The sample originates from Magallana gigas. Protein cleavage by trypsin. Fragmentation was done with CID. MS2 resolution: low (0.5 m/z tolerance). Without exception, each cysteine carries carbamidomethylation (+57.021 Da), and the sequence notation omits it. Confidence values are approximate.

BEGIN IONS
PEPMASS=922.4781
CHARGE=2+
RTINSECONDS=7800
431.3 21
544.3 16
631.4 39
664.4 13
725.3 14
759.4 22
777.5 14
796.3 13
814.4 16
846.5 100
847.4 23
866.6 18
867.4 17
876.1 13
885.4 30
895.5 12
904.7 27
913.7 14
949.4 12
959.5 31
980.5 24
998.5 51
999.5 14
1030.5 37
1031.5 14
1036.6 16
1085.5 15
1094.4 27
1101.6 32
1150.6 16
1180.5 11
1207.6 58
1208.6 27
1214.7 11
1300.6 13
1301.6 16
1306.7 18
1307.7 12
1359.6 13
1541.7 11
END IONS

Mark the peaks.
* 431.3 = y3
* 544.3 = y4
* 631.4 = y5
* 759.4 = y6
* 846.5 = y7
* 959.5 = y8
* 1030.5 = y9
* 1101.6 = y10
* 1214.7 = y11
* 1301.6 = y12
* 814.4 = b8
* 885.4 = b9
* 998.5 = b10
* 1085.5 = b11
* 1300.6 = b13
* 1541.7 = b15
* 725.3 = b7-H2O
* 796.3 = b8-H2O
* 980.5 = b10-H2O
* 913.7 = p-H2O^2
* 847.4 = y7+i
* 999.5 = b10+i
* 1031.5 = y9+i

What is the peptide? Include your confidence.
DLDQASLAAISQSLQQR
Certainty: 99%

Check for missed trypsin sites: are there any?
There are none.